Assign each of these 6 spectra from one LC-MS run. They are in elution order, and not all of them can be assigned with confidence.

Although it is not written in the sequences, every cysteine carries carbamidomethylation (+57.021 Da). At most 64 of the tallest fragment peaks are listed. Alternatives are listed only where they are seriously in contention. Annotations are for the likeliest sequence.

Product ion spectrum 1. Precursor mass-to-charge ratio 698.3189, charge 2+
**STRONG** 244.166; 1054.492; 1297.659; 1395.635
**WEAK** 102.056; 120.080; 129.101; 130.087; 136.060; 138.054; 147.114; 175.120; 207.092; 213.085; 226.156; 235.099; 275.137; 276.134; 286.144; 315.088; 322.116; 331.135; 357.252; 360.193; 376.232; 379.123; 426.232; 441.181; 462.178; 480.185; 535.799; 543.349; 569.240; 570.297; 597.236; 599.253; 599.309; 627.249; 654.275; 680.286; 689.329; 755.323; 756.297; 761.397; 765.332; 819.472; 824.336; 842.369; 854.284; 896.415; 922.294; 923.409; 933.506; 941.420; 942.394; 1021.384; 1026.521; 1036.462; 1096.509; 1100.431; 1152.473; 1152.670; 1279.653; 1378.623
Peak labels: 120.080 [F immonium], 129.101 [y1-H2O], 130.087 [y1-NH3], 147.114 [y1], 226.156 [y2-H2O], 244.166 [y2], 357.252 [y3], 480.185 [b5-H3PO4], 543.349 [y5], 570.297 [y10-H3PO4++], 627.249 [b6-H3PO4], 755.323 [b7-H3PO4], 933.506 [y8], 941.420 [b9-H3PO4], 1021.384 [b9-H2O], 1054.492 [b10-H3PO4], 1152.473 [b10], 1395.635 [precursor]
Candidate sequences:
#1 TGS(ph)HDFQSVLPK (confidence 0.95)

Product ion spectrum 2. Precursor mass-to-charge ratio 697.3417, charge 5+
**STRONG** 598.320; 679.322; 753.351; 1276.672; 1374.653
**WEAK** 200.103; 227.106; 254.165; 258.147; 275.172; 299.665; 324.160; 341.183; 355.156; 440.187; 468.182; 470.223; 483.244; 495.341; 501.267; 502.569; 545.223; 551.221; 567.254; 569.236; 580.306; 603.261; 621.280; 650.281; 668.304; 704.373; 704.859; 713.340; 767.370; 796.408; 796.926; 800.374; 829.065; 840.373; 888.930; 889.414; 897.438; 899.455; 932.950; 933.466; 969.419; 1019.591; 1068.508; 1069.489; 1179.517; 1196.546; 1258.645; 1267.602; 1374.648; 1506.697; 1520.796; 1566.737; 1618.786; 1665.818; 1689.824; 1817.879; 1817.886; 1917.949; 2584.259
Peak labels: 200.103 [internal AQ], 254.165 [b2], 258.147 [y2-NH3], 275.172 [y2], 299.665 [y5++], 440.187 [internal SNHT], 468.182 [internal ESNH], 495.341 [b4], 501.267 [y4], 502.569 [b13+++], 580.306 [y5-H2O], 598.320 [y5], 679.322 [b12-NH3++], 704.373 [b13-H3PO4++], 713.340 [y6], 753.351 [b13++], 796.408 [b15-H3PO4++], 800.374 [y7], 829.065 [b22+++], 888.930 [y16-NH3++], 897.438 [y16++], 899.455 [y8], 932.950 [y17++], 1019.591 [b9-H3PO4], 1276.672 [b12-H3PO4], 1374.653 [b12], 1520.796 [b14-H3PO4], 1566.737 [y14], 1618.786 [b14], 1665.818 [y15], 1689.824 [b15], 1817.879 [b16], 2584.259 [b23]
Candidate sequences:
#1 RPLKPSRS(ph)DAADMLAQVESNHTVVSDPPEQK (confidence 0.50)
#2 RPLKPS(ph)RSDAADMLAQVESNHTVVSDPPEQK (confidence 0.45)

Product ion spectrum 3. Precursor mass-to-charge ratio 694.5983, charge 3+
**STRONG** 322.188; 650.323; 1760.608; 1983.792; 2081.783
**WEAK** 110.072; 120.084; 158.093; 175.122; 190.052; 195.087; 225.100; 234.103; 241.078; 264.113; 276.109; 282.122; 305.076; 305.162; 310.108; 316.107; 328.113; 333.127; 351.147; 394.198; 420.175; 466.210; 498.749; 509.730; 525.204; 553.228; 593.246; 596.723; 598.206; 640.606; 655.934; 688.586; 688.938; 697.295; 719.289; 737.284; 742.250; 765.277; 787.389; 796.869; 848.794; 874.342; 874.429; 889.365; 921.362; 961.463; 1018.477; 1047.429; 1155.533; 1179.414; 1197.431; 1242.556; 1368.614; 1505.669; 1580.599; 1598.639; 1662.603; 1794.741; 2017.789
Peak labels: 110.072 [H immonium], 120.084 [F immonium], 158.093 [y1-NH3], 175.122 [y1], 190.052 [b1], 195.087 [internal HG], 225.100 [internal SH], 282.122 [internal HGS], 305.076 [b2], 305.162 [y2-NH3], 322.188 [y2], 328.113 [b6-H3PO4++], 394.198 [y7++], 509.730 [y10++], 593.246 [y17+++], 598.206 [b5-H3PO4], 650.323 [y6], 688.586 [precursor-H2O+++], 688.938 [precursor-NH3+++], 742.250 [b7-H3PO4], 787.389 [y7], 796.869 [y16-H3PO4++], 874.429 [y8], 889.365 [y17++], 961.463 [y9], 1018.477 [y10], 1155.533 [y11], 1197.431 [b12-H3PO4], 1242.556 [y12], 1368.614 [y14-H2O], 1505.669 [y15-H2O], 1662.603 [b17-H3PO4], 1760.608 [b17], 1794.741 [y18-H3PO4], 2081.783 [precursor]
Candidate sequences:
#1 (ac)-M(ox)DSS(ph)HGSSHGSSHGGVDFR (confidence 0.40)
#2 (ac)-M(ox)DSSHGS(ph)SHGSSHGGVDFR (confidence 0.35)
#3 (ac)-M(ox)DS(ph)SHGSSHGSSHGGVDFR (confidence 0.15)

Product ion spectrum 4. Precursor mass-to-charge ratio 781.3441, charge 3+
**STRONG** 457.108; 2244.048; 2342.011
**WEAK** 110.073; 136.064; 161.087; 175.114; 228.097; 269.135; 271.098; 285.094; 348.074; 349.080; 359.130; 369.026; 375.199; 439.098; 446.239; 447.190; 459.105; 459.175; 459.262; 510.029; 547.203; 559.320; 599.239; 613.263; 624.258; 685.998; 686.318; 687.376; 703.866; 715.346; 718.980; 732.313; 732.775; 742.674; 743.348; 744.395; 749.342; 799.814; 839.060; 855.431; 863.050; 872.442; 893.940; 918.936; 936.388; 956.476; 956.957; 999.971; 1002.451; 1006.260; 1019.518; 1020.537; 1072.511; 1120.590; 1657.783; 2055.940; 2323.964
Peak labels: 110.073 [H immonium], 228.097 [b3-H2O], 375.199 [y3], 446.239 [y4], 459.175 [b6-H3PO4], 547.203 [b10++], 559.320 [y5], 613.263 [b12-H3PO4++], 687.376 [y6], 744.395 [y7], 799.814 [b14++], 855.431 [y8-NH3], 872.442 [y8], 956.957 [y17-NH3++], 999.971 [y18-H3PO4++], 1019.518 [y9], 1120.590 [y10], 1657.783 [y14], 2055.940 [y19-H3PO4], 2342.011 [precursor]
Candidate sequences:
#1 TSGS(ph)GSQHDRETFQGQIAAER (confidence 0.50)
#2 TSGSGS(ph)QHDRETFQGQIAAER (confidence 0.35)

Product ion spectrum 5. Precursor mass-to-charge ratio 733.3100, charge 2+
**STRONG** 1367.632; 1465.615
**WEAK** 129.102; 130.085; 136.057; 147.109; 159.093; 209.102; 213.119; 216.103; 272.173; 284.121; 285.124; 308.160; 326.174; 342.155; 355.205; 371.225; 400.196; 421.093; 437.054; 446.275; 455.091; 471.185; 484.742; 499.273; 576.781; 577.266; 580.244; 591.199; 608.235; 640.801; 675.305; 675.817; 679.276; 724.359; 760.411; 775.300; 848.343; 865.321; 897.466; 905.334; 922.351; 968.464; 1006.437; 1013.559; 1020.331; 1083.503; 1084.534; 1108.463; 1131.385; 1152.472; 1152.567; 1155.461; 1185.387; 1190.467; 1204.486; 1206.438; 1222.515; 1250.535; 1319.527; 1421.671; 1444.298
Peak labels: 129.102 [y1-H2O], 130.085 [y1-NH3], 159.093 [W immonium], 216.103 [b2], 285.124 [b3-H3PO4], 446.275 [y3], 471.185 [b5-H3PO4], 484.742 [y8++], 576.781 [y10-H3PO4++], 608.235 [b6-H3PO4], 679.276 [b7-H3PO4], 760.411 [y6], 897.466 [y7], 922.351 [b9-H3PO4], 1020.331 [b9], 1083.503 [y9], 1108.463 [b10-H3PO4], 1152.567 [y10-H3PO4], 1206.438 [b10], 1250.535 [y10], 1319.527 [b11], 1465.615 [precursor]
Candidate sequences:
#1 TNS(ph)DAHANEWLK (confidence 0.99)

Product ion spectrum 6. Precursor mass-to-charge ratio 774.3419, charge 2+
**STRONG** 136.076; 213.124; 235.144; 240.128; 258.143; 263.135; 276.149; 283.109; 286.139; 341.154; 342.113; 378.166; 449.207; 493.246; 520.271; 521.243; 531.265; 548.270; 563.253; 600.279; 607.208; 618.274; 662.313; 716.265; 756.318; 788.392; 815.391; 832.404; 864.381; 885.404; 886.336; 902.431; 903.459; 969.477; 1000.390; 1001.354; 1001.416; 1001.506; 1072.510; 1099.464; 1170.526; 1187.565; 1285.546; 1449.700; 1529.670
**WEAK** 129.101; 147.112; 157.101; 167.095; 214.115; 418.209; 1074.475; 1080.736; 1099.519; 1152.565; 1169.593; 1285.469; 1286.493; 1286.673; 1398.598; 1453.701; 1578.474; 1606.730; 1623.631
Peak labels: 136.076 [Y immonium], 235.144 [a2], 258.143 [internal GIS], 263.135 [b2], 286.139 [internal VDA], 342.113 [y2], 378.166 [b3], 449.207 [b4], 520.271 [a5], 548.270 [b5], 618.274 [y6-H3PO4], 662.313 [b6], 716.265 [y6], 788.392 [y8-H3PO4], 815.391 [b8-NH3], 832.404 [b8], 902.431 [b9-NH3], 1000.390 [y9], 1001.506 [y10-H3PO4], 1099.464 [y10], 1170.526 [y11], 1187.565 [y12-H3PO4], 1285.546 [y12]
Candidate sequences:
#1 YVDAVNGISETGS(ph)R (confidence 0.55)
#2 YVDAVNGISET(ph)GSR (confidence 0.35)
#3 YVDAVNGIS(ph)ETGSR (confidence 0.05)

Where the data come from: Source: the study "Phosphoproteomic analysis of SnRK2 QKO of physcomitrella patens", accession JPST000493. Phosphopeptide analysis by LC-MS/MS on a TripleTOF 5600; identification with Mascot and label-free quantification with Skyline. The sample: organism: Physcomitrella patens. Peptides were generated by digestion with trypsin. Acquisition was done on TripleTOF 5600.